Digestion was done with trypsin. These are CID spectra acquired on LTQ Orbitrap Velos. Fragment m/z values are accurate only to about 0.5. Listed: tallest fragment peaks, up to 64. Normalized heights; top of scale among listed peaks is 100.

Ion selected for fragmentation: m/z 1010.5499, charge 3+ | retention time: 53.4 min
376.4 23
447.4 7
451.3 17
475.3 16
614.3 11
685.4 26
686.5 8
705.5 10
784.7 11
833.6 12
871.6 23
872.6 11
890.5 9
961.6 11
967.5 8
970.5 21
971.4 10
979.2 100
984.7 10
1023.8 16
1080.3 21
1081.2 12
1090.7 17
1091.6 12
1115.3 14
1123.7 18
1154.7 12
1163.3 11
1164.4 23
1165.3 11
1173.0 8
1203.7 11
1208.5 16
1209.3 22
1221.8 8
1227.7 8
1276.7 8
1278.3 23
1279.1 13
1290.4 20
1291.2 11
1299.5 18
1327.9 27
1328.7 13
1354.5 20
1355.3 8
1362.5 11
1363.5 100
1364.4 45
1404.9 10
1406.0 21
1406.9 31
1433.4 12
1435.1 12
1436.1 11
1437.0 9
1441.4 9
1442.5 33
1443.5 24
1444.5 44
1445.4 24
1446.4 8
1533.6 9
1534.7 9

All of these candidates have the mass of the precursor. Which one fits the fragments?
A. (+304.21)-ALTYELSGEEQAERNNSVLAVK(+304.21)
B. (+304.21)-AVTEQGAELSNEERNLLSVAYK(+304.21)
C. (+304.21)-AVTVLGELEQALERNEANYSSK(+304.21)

(+304.21)-AVTEQGAELSNEERNLLSVAYK(+304.21), labeled B. A count of matched b and y ions gives 6 for A, 27 for B and 8 for C.

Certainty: 0.99
Fragment matches: b1 at 376.4 | a2 at 447.4 | y1 at 451.3 | b2 at 475.3 | y2 at 614.3 | y3 at 685.4 | y3 13C at 686.5 | b4 at 705.5 | y4 at 784.7 | b5 at 833.6 | y5 at 871.6 | y5 13C at 872.6 | b6 at 890.5 | b7 at 961.6 | y14^2 at 970.5 | y6 at 984.7 | b16^2 at 1023.8 | b17^2 at 1080.3 | b8 at 1090.7 | b8 13C at 1091.6 | b18^2 at 1123.7 | y18^2 at 1163.3 | b19-18^2 at 1164.4 | b19^2 at 1173.0 | b9 at 1203.7 | b20^2 at 1208.5 | y19^2 at 1227.7 | y20^2 at 1278.3 | b21^2 at 1290.4 | y21^2 at 1327.9 | b11 at 1404.9 | b12 at 1533.6 | b12 13C at 1534.7